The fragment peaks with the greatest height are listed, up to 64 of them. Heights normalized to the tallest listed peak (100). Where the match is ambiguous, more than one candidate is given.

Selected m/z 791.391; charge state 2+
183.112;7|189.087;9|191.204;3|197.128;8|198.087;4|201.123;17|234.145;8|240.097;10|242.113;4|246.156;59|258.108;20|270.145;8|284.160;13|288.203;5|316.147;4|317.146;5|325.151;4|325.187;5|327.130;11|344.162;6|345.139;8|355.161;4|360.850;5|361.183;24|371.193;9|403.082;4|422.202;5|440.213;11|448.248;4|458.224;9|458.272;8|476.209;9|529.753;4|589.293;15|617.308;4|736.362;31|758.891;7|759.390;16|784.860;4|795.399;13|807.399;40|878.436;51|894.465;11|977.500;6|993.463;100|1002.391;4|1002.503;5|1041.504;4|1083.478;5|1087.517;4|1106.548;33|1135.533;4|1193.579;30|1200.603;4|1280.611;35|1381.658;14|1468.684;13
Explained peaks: {"246.156": "y2", "361.183": "y3", "476.209": "y4", "589.293": "y5", "736.362": "y6", "807.399": "y7", "878.436": "y8", "993.463": "y9", "1106.548": "y10", "1193.579": "y11", "1280.611": "y12", "1381.658": "y13", "1468.684": "y14", "201.123": "b2", "183.112": "b2-H2O", "284.160": "b3-H2O", "371.193": "b4-H2O", "458.224": "b5-H2O", "189.087": "ST internal", "258.108": "DAA internal", "316.147": "SID internal"}
Peptide call: ISTSSIDAAFLDDAR, probability 99%
Elemental formula: C67H108N18O26
Matched intensity: 71%
Bonds covered: 13 of 14
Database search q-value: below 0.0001
Organism: Chlorobaculum tepidum
Neutral mass: 1580.767 Da
Likely also present: LYGYNNLEPAPVM[+15.9949]VSSYPVSR (3+), giving y4 458.272, y7 795.399, y8 894.465, y9 1041.504, b10 1135.533

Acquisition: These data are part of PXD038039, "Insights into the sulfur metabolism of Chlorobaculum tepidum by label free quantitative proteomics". The material is from Chlorobaculum tepidum TLS. Digest: trypsin. How were the ions fragmented? By HCD.